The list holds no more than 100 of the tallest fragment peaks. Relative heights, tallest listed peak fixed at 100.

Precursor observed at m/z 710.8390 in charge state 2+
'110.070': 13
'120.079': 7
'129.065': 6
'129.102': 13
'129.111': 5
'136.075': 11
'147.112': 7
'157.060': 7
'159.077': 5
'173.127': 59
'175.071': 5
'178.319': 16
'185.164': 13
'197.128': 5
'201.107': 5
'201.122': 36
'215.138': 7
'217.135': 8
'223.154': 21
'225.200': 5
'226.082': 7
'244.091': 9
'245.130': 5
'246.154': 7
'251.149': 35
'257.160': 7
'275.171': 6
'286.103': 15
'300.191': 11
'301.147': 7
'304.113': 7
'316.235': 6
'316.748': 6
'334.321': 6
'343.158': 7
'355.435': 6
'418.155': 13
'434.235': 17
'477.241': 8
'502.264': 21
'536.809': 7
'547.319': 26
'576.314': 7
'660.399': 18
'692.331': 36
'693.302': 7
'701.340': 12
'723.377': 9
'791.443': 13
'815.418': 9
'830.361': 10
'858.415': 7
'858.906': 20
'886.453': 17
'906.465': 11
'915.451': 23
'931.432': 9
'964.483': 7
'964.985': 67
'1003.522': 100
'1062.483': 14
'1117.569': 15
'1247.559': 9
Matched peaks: y9 (1003.52), y5 (547.32), y9^2+ (502.26), y6 (660.40), y4 (434.24), y10 (1117.57), b3-H2O (286.10), y7 (791.44), b4 (418.16), y8 (906.47), b2-H2O (157.06), b3 (304.11), b2 (175.07)
Peptide: SSENPDMILTASR
Estimated confidence: confident
Other possibilities: n/a
Mods: none; Mass error: -2.1 ppm; Cleavages seen: 8 of 12; Peptide ends: one end was not made by the enzyme; Order taken from the database: T10-R13

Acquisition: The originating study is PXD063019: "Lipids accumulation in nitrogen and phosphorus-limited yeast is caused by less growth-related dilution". The study covers Yarrowia lipolytica and Rhodotorula toruloides. The sample: strain: IFO0880; material: cells; method: label-free data-dependent acquisition, Orbitrap Fusion Lumos. The proteins underwent trypsin digestion. The data were collected using HCD fragmentation.